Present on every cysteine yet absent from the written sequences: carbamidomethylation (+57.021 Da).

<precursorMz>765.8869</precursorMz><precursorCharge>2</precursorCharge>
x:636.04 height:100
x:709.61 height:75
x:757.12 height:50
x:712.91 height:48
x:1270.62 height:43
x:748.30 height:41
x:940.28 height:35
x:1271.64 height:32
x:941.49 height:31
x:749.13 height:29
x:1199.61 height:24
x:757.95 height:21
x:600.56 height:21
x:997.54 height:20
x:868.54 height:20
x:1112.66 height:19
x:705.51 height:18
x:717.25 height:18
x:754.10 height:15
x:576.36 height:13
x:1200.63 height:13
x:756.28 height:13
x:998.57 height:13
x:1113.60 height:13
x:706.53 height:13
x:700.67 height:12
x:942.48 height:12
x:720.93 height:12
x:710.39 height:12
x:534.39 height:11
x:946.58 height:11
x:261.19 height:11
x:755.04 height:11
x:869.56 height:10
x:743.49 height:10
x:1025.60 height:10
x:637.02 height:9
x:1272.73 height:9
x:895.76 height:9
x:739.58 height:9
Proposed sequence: IFASDEYESTLKK
Reliability: 99%
Modifications: none
Calculated mass: 1529.7613 Da
Error: -1.4 ppm
Neutral mass: 1529.759 Da
Residues the ladder does not order: S9-K13
Peak identities: b2 = 261.19, b5 = 534.39, y5 = 576.36, y10++ = 600.56, y11++ = 636.04, y6 = 705.51, y12++ = 709.61, prec-H2O++ = 757.12, y7 = 868.54, y7 isotope = 869.56, y8 = 997.54, y8 isotope = 998.57, y9 = 1112.66, y9 isotope = 1113.60, y10 = 1199.61, y10 isotope = 1200.63, y11 = 1270.62, y11 isotope = 1271.64

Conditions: The material is from Magallana gigas. Sample conditions: material: gill mitochondria; extract: phosphoprotein-enriched mitochondrial proteins. Proteolytic enzyme: trypsin. The fragment scans are low resolution (about ±0.5 m/z).